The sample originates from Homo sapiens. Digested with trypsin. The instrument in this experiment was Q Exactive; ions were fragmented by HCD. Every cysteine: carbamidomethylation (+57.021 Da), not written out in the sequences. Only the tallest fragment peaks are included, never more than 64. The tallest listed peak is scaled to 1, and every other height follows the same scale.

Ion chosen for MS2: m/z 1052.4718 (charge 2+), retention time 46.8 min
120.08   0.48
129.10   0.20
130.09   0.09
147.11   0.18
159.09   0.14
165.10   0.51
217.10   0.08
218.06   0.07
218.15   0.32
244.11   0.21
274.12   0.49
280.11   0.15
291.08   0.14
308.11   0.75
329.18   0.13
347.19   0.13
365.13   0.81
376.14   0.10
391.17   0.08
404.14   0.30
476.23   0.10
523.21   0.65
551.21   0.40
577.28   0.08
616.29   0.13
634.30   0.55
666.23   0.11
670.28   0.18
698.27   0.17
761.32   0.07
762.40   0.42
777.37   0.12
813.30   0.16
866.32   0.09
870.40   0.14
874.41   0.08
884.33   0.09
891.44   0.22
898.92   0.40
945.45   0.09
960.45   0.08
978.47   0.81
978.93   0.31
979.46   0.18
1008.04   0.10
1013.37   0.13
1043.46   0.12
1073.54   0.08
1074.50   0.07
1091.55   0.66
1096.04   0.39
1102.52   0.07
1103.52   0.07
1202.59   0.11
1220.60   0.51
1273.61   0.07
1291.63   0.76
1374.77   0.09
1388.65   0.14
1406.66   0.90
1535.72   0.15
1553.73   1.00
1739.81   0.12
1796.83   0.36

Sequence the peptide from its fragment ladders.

The precursor is at m/z 1052.4718, its charge is 2+, and its neutral mass is 2102.929 Da.

The y ions, taken from the C-terminus, build up from water plus a proton (19.018):
y1 147.11: +128.09 = K
y2 218.15: +71.04 = A
y3 347.19: +129.04 = E
y4 476.23: +129.04 = E
y5 577.28: +101.05 = T
y6 634.30: +57.02 = G
y7 762.40: +128.10 = K
y8 891.44: +129.04 = E
y9 978.47: +87.03 = S
y10 1091.55: +113.08 = L/I
y11 1220.60: +129.05 = E
y12 1291.63: +71.03 = A
y13 1406.66: +115.03 = D
y14 1553.73: +147.07 = F
y15 1739.81: +186.08 = W
y16 1796.83: +57.02 = G
Gap between the last y ion and the whole peptide (MH+): 307.11 = perhaps C(+57.02) + F (order unknown)

b ions: N-terminus first, starting mass one proton (1.007):
b2 308.11: +307.10 = perhaps C(+57.02) + F (order unknown)
b3 365.13: +57.02 = G
b4 551.21: +186.08 = W
b5 698.27: +147.06 = F
b6 813.30: +115.03 = D
b7 884.33: +71.03 = A
b8 1013.37: +129.04 = E

That gives [307.10 Da]GWFDAELSEKGTEEAK; these steps do not settle the rest. L is written for L/I.

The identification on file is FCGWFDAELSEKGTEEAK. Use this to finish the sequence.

- FC(+57.02): calculated 307.099, observed 307.10
Peptide mass: 2102.926 Da (calculated).

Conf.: near certain
Assigned peaks: 147.11 y1 | 218.15 y2 | 347.19 y3 | 476.23 y4 | 577.28 y5 | 634.30 y6 | 762.40 y7 | 891.44 y8 | 978.47 y9 | 1091.55 y10 | 1220.60 y11 | 1291.63 y12 | 1406.66 y13 | 1553.73 y14 | 777.37 y14^2+ | 1739.81 y15 | 870.40 y15^2+ | 1796.83 y16 | 898.92 y16^2+ | 978.93 y17^2+ | 308.11 b2 | 365.13 b3 | 551.21 b4 | 698.27 b5 | 813.30 b6 | 884.33 b7 | 1013.37 b8 | 129.10 y1-H2O | 130.09 y1-NH3 | 329.18 y3-H2O | 616.29 y6-H2O | 874.41 y8-NH3 | 960.45 y9-H2O | 1073.54 y10-H2O | 1202.59 y11-H2O | 1273.61 y12-H2O | 1388.65 y13-H2O | 1535.72 y14-H2O | 280.11 a2 | 523.21 a4 | 670.28 a5 | 1043.46 precursor-H2O^2+ | 218.06 CG internal | 244.11 GW internal | 391.17 GWF internal | 404.14 CGW internal | 120.08 imm F | 159.09 imm W